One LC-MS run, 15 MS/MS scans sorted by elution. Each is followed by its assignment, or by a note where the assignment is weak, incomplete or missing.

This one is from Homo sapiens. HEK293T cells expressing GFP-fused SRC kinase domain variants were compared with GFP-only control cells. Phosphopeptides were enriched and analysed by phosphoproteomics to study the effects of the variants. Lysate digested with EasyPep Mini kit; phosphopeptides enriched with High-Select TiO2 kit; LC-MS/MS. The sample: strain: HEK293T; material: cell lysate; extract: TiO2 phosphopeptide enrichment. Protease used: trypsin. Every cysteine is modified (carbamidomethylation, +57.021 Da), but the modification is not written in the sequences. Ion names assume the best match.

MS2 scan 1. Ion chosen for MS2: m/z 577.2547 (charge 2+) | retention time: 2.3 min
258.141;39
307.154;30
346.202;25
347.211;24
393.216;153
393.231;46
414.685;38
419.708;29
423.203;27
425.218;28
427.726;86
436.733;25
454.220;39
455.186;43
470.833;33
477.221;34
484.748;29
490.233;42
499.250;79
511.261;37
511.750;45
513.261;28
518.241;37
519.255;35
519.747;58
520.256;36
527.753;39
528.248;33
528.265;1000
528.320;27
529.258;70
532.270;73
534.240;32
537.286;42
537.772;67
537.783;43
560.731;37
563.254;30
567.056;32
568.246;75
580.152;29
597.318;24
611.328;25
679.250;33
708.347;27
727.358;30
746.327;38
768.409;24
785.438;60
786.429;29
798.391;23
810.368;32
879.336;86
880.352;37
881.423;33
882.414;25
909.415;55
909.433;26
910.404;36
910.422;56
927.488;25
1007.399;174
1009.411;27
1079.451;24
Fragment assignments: y2-NH3 258.141; y3 346.202; y7 2+ 393.216; y8-H3PO4 2+ 427.726; y9-H3PO4 2+ 484.748; PRGEA internal 511.261; prec-H3PO4 2+ 528.265; y5 532.270; prec-H2O 2+ 568.246; b6 679.250; y7-NH3 768.409; y7 785.438; b8 879.336; b9-H3PO4 909.415; b9-H3PO4 isotope 910.422; b9 1007.399
Shortlist:
1) SNS(ph)PRGEAQK	probable, 95%
PTMs: phosphorylation on S3
Monoisotopic mass: 1152.4925 Da
Share of listed intensity explained: 54%

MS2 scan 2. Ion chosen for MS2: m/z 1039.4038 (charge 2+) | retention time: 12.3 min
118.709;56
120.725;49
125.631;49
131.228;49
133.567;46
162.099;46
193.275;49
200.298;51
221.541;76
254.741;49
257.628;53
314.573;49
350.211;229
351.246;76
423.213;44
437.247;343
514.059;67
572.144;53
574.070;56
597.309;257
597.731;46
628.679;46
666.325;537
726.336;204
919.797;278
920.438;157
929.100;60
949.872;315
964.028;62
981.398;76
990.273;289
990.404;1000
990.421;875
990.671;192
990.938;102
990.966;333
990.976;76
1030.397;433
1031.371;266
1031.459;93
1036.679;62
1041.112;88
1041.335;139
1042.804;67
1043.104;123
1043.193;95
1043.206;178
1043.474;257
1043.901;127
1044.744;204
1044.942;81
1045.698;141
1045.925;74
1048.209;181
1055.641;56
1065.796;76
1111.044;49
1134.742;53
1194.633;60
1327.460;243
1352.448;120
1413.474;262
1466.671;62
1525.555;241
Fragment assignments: b3 350.211; b4 437.247; y5 597.309; b6 666.325; y6 726.336; prec-H3PO4 2+ 990.421; prec-H2O 2+ 1030.397; b12 1352.448
Shortlist:
1) HIVSNDSS(ph)DSDDESHEPK	outside chance, 20%
2) HIVSNDSSDS(ph)DDESHEPK	outside chance, 20%
3) HIVSNDS(ph)SDSDDESHEPK	outside chance, 15%
The peaks do not settle the modification site.

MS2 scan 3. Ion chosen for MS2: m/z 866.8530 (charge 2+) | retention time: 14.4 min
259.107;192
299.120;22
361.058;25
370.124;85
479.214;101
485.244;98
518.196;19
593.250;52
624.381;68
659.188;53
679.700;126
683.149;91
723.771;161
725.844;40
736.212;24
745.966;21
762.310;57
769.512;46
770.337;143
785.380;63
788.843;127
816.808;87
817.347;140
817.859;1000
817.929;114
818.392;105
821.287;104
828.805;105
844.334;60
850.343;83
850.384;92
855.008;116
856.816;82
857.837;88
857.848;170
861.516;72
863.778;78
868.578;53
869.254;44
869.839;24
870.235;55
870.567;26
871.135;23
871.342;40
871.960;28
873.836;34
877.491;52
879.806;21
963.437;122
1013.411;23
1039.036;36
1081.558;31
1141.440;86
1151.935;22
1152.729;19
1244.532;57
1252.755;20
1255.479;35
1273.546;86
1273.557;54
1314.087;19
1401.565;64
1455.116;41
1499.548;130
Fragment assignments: y5 593.250; b7-H3PO4 785.380; prec-H3PO4 2+ 817.859; y8 850.343; prec-H2O 2+ 857.848; y9 963.437; b11 1255.479; b13-H3PO4 1401.565; b13 1499.548
Shortlist:
1) S(ph)ERTESLEAGDDESK	uncertain, 45%
2) SERTES(ph)LEAGDDESK	outside chance, 35%
3) SERT(ph)ESLEAGDDESK	outside chance, 10%
The peaks do not settle the modification site.

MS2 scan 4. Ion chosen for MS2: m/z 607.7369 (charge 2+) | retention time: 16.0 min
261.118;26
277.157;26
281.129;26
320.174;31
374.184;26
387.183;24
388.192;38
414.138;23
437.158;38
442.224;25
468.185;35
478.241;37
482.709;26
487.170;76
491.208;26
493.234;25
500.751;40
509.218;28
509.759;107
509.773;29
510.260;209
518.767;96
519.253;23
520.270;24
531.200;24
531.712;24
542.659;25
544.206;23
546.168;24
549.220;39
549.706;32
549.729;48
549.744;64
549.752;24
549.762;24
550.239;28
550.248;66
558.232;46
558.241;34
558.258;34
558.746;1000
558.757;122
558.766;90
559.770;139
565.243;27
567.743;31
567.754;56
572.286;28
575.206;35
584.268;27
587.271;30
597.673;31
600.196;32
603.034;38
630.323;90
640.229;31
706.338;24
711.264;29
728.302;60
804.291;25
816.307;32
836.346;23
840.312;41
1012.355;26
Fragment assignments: b2 320.174; y4 468.185; b3 487.170; prec-H3PO4 2+ 558.746; y6-H3PO4 630.323; y6-NH3 711.264; y6 728.302; b6-H3PO4 816.307
Shortlist:
1) YRS(ph)PYS(ph)GPK	favoured, 80%
2) Y(ph)RSPYS(ph)GPK	outside chance, 10%
The peaks do not settle the modification site.

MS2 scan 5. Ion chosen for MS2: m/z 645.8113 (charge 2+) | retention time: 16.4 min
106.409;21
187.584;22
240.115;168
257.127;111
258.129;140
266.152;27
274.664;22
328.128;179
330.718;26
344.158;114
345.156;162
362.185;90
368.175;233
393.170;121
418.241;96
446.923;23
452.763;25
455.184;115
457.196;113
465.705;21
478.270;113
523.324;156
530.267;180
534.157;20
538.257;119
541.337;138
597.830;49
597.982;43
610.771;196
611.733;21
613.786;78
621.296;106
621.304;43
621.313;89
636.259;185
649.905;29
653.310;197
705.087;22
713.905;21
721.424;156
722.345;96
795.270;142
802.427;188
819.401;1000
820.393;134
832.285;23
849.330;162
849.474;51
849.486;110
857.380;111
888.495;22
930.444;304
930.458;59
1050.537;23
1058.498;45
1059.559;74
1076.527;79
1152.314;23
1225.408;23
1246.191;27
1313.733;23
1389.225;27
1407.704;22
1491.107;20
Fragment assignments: b3 344.158; b4-NH3 455.184; y5-H3PO4 523.324; y9 2+ 538.257; y5 621.304; y7-H3PO4 721.424; y6 722.345; y7 819.401; y8-H3PO4 849.486; y8-NH3 930.444; y9-NH3 1058.498
Shortlist:
1) SQQQPTPVT(ph)PK	probable, 95%
PTMs: phosphorylation on T9
Monoisotopic mass: 1289.6017 Da
Share of listed intensity explained: 34%

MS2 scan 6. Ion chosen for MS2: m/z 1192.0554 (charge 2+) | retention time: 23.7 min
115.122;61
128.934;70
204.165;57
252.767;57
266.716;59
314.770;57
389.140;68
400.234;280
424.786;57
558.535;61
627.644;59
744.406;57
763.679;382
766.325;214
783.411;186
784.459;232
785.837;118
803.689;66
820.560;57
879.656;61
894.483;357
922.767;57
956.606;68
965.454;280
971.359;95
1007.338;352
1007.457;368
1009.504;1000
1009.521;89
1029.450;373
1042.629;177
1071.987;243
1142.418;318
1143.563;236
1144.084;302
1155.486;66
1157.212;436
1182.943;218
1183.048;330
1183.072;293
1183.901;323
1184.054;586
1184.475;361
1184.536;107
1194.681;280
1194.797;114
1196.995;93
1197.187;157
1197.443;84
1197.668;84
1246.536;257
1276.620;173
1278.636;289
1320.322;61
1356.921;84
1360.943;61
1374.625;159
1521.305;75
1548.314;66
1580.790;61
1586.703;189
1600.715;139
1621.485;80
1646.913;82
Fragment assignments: y3 400.234; y8 783.411; y20 2+ 1007.457; y10 1009.504; prec-H2O 2+ 1183.048; b12 1246.536; b13-H3PO4 1276.620; b13 1374.625; y15 1586.703; b15 1600.715
Shortlist:
1) LQQGAGLES(ph)PQGQPEPGAASPQR	probable, 90%
PTMs: phosphorylation on S9
Monoisotopic mass: 2382.0965 Da
Share of listed intensity explained: 26%

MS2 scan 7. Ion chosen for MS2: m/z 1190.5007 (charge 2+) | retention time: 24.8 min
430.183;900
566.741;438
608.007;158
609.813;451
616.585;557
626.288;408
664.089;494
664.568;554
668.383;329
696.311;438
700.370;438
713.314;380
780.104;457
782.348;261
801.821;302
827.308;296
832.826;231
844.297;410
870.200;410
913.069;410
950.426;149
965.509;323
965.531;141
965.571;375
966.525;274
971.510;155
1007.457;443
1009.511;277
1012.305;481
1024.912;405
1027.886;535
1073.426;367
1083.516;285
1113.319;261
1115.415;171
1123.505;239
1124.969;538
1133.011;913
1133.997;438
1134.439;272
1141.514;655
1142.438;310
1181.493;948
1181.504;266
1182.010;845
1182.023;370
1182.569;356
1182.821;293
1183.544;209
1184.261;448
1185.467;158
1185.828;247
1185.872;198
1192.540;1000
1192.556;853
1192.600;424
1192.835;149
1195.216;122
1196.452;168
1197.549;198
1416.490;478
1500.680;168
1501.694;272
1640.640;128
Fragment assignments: y13-H3PO4 2+ 609.813; b5 626.288; y7 700.370; b6 713.314; b7-H3PO4 782.348; y10 965.509; prec-H3PO4 2+ 1141.514; prec-H2O 2+ 1181.504; y15 1500.680; y15 isotope 1501.694
Shortlist:
1) EHYPVSS(ph)PSS(ph)PSPPAQPGGVSR	uncertain, 40%
2) EHYPVSS(ph)PSSPS(ph)PPAQPGGVSR	outside chance, 20%
3) EHYPVSS(ph)PS(ph)SPSPPAQPGGVSR	outside chance, 10%
4) EHYPVS(ph)SPSS(ph)PSPPAQPGGVSR	outside chance, 5%
The peaks do not settle the modification site.

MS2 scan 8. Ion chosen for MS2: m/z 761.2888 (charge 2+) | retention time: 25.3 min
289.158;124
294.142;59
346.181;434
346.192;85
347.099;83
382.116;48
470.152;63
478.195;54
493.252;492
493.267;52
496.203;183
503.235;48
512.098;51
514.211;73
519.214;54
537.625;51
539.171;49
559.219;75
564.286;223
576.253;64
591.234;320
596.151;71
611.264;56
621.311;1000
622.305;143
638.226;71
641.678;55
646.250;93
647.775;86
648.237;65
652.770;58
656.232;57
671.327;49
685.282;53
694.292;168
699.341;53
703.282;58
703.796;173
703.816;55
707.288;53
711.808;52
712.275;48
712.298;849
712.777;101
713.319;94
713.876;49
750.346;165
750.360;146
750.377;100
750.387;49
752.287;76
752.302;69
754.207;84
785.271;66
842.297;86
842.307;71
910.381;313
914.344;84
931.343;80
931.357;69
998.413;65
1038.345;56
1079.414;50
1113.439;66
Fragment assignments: y3 289.158; y4 346.181; CEG internal 347.099; y5 493.252; b5-H3PO4 514.211; y6 564.286; y12-H3PO4 2+ 591.234; y7 621.311; y13-H3PO4 2+ 647.775; prec-H3PO4 2+ 712.298; y8 750.346; prec-H2O 2+ 752.287; b6-H2O 754.207; y9 910.381; b9-H3PO4 931.343
Shortlist:
1) ELSDS(ph)CEGAFGGGR	uncertain, 55%
2) ELS(ph)DSCEGAFGGGR	uncertain, 45%
The peaks do not settle the modification site.

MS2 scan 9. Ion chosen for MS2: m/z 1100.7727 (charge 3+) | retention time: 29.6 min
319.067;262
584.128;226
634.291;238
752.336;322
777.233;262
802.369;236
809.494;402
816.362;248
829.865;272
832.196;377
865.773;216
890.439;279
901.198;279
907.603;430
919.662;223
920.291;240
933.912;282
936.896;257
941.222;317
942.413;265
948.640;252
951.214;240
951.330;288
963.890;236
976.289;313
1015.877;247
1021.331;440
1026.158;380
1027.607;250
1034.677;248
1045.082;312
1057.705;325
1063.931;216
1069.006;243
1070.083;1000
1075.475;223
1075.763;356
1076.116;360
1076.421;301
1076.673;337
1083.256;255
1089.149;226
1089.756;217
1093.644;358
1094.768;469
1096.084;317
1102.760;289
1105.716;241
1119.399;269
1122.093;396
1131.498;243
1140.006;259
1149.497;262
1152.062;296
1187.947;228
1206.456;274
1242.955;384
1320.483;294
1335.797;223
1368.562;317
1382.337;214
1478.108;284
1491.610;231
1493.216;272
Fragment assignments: y2 319.067; y6 777.233; b9 816.362; prec-H2O 3+ 1094.768
Shortlist:
1) FPSGNQGGAGPSQGSGGGTGGSVYTEDNDDDLY(ph)G	uncertain, 55%

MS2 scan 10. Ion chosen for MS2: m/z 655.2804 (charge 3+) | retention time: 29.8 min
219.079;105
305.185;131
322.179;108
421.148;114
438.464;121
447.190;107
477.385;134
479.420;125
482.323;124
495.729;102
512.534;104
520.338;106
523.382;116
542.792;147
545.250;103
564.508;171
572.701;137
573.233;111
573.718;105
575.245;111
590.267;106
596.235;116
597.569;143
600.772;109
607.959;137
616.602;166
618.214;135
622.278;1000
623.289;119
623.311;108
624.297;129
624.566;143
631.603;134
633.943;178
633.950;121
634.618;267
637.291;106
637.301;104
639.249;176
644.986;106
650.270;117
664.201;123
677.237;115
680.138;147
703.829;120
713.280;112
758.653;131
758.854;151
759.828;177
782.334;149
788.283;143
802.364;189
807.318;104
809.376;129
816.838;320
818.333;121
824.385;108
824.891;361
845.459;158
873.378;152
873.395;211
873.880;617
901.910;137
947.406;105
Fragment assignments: b2 219.079; b4 447.190; y9-H3PO4 2+ 495.729; y10 2+ 573.233; b5 575.245; y16 3+ 631.603; prec-CH4SO 3+ 633.943; y7-H2O 802.364; y14 2+ 816.838; y15-H3PO4 2+ 824.385; y15 2+ 873.378
Shortlist:
1) AM(ox)LDQLMGTS(ph)RDGDTTR	outside chance, 30%
2) AM(ox)LDQLMGTSRDGDT(ph)TR	outside chance, 25%
3) AM(ox)LDQLMGTSRDGDTT(ph)R	outside chance, 20%
4) AM(ox)LDQLMGT(ph)SRDGDTTR	outside chance, 10%
The peaks do not settle the modification site.

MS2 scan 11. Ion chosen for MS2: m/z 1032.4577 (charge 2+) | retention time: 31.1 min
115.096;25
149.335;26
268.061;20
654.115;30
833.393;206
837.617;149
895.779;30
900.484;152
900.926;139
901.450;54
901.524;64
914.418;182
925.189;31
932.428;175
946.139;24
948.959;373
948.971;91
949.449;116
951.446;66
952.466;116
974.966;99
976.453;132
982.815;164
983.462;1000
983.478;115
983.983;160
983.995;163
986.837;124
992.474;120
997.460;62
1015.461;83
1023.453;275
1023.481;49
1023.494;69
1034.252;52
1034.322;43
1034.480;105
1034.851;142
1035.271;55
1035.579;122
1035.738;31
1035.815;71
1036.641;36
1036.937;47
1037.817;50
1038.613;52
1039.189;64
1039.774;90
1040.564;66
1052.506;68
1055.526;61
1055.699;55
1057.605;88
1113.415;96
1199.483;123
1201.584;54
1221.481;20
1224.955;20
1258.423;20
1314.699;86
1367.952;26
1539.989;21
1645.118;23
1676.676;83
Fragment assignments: b9-H3PO4 914.418; y17 2+ 948.959; y8 951.446; prec-H3PO4 2+ 983.462; b10-H3PO4 1015.461; prec-H2O 2+ 1023.453; y9 1052.506; b15 1676.676
Shortlist:
1) S(ph)PPSSSEIFTPAHEENVR	uncertain, 60%

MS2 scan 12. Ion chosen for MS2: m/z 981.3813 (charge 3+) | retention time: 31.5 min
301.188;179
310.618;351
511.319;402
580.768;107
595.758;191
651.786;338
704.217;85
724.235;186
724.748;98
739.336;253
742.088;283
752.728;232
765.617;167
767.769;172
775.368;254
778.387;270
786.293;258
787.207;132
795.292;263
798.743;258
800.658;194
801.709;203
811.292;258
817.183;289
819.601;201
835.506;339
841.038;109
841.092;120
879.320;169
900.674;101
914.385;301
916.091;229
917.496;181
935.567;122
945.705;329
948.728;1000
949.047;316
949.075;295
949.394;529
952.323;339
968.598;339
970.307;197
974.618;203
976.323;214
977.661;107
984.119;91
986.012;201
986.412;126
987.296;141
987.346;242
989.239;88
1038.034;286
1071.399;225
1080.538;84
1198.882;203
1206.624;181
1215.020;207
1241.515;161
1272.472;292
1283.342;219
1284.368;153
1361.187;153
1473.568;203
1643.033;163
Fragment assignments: y3 301.188; y5 511.319; prec-H3PO4 3+ 948.728; b22-H3PO4 2+ 1272.472
Shortlist:
1) GRLDSSEMDHSENEDY(ph)TMSS(ph)PLPGK	outside chance, 25%
2) GRLDSS(ph)EMDHS(ph)ENEDYTMSSPLPGK	outside chance, 5%
3) GRLDS(ph)SEMDHS(ph)ENEDYTMSSPLPGK	outside chance, 5%
4) GRLDSSEMDHSENEDY(ph)TMS(ph)SPLPGK	outside chance, 5%
The peaks do not settle the modification site.

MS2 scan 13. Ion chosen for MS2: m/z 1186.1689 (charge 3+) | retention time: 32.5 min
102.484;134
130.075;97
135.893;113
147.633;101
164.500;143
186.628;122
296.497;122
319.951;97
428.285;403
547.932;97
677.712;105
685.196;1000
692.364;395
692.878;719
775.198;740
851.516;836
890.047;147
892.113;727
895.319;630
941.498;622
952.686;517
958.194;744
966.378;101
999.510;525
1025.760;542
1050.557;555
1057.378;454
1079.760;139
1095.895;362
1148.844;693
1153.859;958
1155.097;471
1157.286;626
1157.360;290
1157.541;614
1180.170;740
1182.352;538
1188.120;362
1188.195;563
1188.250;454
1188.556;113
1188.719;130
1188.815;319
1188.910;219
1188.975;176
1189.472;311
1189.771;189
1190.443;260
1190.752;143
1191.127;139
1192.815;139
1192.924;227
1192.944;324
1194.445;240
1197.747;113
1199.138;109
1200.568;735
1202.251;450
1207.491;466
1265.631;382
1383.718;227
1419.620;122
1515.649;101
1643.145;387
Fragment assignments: y12 2+ 692.364; y17 2+ 941.498; b10 1157.360; prec-H2O 3+ 1180.170; y22 2+ 1200.568; y12 1383.718; y25 2+ 1419.620; b30 2+ 1643.145
Shortlist:
1) DSSGQEDET(ph)QSSNDDPSQSVASQDAQEIIRPR	outside chance, 30%
2) DS(ph)SGQEDETQSSNDDPSQSVASQDAQEIIRPR	outside chance, 10%
3) DSS(ph)GQEDETQSSNDDPSQSVASQDAQEIIRPR	outside chance, 10%
The peaks do not settle the modification site.

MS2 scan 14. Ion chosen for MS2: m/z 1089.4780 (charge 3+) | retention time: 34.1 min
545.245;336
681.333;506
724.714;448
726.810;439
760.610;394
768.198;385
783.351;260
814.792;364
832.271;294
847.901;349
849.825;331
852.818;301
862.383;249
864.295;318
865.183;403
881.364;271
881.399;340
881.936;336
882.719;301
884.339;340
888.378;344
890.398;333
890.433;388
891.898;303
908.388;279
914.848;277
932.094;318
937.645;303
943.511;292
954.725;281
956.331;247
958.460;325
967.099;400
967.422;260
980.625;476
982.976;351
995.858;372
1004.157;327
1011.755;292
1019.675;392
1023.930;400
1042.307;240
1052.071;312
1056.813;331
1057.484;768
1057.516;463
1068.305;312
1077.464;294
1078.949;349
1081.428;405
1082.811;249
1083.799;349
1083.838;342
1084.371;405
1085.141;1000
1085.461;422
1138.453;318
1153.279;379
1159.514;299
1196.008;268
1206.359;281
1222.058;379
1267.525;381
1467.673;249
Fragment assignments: nothing assigned
Shortlist: no peptide assigned

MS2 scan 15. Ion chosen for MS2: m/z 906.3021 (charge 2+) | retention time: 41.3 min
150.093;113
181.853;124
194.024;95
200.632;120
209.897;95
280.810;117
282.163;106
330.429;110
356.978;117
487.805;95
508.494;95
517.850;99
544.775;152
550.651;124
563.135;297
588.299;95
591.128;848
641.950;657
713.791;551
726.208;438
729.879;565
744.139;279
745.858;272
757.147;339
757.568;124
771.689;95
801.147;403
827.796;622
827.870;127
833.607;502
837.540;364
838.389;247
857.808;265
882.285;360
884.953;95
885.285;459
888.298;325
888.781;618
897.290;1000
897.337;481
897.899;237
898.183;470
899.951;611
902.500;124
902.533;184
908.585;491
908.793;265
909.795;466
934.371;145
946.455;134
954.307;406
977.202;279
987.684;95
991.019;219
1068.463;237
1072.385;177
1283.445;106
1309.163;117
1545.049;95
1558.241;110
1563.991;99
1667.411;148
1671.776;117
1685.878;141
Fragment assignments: prec-H2O 2+ 897.290
Shortlist:
1) SGY(ph)QDM(ox)PEY(ph)ENFR	uncertain, 45%
2) S(ph)GYQDM(ox)PEY(ph)ENFR	outside chance, 10%
3) S(ph)GY(ph)QDM(ox)PEYENFR	outside chance, 5%
The peaks do not settle the modification site.